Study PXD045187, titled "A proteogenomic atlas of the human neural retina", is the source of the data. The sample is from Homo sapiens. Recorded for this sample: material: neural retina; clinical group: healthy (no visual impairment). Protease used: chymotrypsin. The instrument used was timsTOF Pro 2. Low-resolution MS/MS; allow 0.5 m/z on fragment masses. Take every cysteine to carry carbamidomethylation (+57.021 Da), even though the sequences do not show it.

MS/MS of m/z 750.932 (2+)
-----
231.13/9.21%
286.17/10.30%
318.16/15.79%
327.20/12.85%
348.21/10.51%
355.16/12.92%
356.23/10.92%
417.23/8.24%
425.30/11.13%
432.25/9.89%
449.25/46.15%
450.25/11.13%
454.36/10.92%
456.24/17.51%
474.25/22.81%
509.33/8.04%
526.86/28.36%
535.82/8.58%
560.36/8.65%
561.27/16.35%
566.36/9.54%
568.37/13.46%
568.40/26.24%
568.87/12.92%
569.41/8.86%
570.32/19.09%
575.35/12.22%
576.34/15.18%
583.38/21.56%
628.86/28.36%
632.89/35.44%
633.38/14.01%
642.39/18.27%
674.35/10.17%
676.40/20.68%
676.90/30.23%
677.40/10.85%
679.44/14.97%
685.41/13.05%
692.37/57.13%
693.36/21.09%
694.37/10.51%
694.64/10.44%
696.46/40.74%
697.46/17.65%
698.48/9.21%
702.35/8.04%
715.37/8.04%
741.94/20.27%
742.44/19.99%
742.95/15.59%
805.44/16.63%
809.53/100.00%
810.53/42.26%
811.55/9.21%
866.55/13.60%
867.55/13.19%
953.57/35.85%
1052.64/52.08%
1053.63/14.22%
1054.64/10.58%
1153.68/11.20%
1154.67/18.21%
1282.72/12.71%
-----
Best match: LLKVNQIGSVTESL (confidence 50%) or LLKVNQIGSVTESI (confidence 50%)
Mass alone cannot separate the I and L versions.
Precursor neutral mass: 1499.849 Da
Labelled peaks for the first candidate: 327.20 = a3 | 348.21 = y3 | 355.16 = b3 | 449.25 = y4 | 450.25 = y4 iso1 | 454.36 = b4 | 568.40 = b5 | 674.35 = y7-H2O | 679.44 = b6-NH3 | 685.41 = b13^2+ or y13-H2O^2+ | 692.37 = y7 | 693.36 = y7 iso1 | 694.64 = y13^2+ | 696.46 = b6 | 697.46 = b6 iso1 | 741.94 = p-H2O^2+ | 805.44 = y8 | 809.53 = b7 | 810.53 = b7 iso1 | 866.55 = b8 | 953.57 = b9 | 1052.64 = b10 | 1053.63 = b10 iso1 | 1153.68 = b11 | 1282.72 = b12